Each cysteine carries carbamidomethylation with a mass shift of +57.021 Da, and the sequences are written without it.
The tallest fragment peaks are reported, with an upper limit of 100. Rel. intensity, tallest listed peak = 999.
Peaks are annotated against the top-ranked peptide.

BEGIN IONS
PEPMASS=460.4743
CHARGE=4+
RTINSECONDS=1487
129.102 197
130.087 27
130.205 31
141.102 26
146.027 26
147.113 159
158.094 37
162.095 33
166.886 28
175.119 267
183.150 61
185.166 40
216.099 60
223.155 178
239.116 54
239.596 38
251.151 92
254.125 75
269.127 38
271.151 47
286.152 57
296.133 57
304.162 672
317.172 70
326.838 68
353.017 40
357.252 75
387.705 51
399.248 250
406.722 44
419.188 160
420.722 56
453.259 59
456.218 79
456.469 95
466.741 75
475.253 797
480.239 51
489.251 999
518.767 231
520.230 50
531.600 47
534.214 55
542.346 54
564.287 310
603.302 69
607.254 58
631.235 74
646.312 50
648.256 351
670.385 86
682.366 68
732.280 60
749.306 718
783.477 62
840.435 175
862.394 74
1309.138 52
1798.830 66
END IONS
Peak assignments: 175.12 (y1); 304.16 (y2); 419.19 (y3); 534.21 (y4); 648.26 (y5); 749.31 (y6); 862.39 (y7); 271.15 (b2); 399.25 (b3); 682.37 (b6); 840.44 (b8); 420.72 (b8++); 489.25 (b9++); 158.09 (y1-NH3); 286.15 (y2-H2O); 631.24 (y5-NH3); 732.28 (y6-NH3); 254.13 (b2-NH3); 480.24 (b9-H2O++); 456.22 (parent-NH3++++); 216.10 (TN internal); 223.16 (HI-CO internal); 251.15 (HI internal); 456.47 (parent-NH3++++ isotope)
Proposed peptides:
- NRKPADSAHITNDDER (99%)
PTMs: none | Chemical formula: C73H119N27O29 | Precursor mass error: +0.8 ppm | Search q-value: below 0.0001 | From protein: Structural maintenance of chromosomes flexible hinge domain-containing protein 1 (Smchd1, Q6P5D8)

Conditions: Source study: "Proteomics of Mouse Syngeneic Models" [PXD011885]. The sample material stems from Mus musculus. Sample conditions: strain: A20; tumor type: B cell lymphoma; extract: membrane-enriched fraction. The sample was digested using trypsin. Instrument used: Q Exactive. Fragmentation used: HCD.